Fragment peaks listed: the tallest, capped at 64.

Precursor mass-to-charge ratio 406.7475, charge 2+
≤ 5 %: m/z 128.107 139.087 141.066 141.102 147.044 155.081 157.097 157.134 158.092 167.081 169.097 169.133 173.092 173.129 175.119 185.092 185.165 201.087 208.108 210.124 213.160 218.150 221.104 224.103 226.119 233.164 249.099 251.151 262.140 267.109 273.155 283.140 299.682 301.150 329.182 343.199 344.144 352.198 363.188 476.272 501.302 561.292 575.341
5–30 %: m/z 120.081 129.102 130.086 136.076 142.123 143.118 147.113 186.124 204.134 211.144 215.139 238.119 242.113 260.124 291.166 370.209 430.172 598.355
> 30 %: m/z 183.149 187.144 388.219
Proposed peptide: TLPIPSGK
Estimated confidence: high
Modifications: none
Formula: C37H65N9O11
Error: +0.1 ppm
Matched intensity: 73%
Protein: Mannosylglycerate hydrolase MGH1-like glycoside hydrolase domain-containing protein (TDE_0996, Q73P04)
Protein positions: 462-469
Species: Treponema denticola
Precursor neutral mass: 811.480 Da
Order taken from the database: T1-L2
Assigned peaks: 147.113 -> y1 | 204.134 -> y2 | 291.166 -> y3 | 388.219 -> y4 | 501.302 -> y5 | 598.355 -> y6 | 299.682 -> y6++ | 215.139 -> b2 | 129.102 -> y1-H2O | 130.086 -> y1-NH3 | 186.124 -> y2-H2O | 273.155 -> y3-H2O | 370.209 -> y4-H2O | 187.144 -> a2 | 157.097 -> internal-PS-CO | 167.081 -> internal-PS-H2O | 183.149 -> internal-LP-CO | 185.092 -> internal-PS | 211.144 -> internal-LP | 224.103 -> internal-PSG-H2O | 242.113 -> internal-PSG

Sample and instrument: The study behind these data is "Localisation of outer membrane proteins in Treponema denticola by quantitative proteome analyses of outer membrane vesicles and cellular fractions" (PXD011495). organism=Treponema denticola ATCC 35405. Experimental condition: strain: ATCC 35405. Digestion protease: trypsin. Instrument | Q Exactive.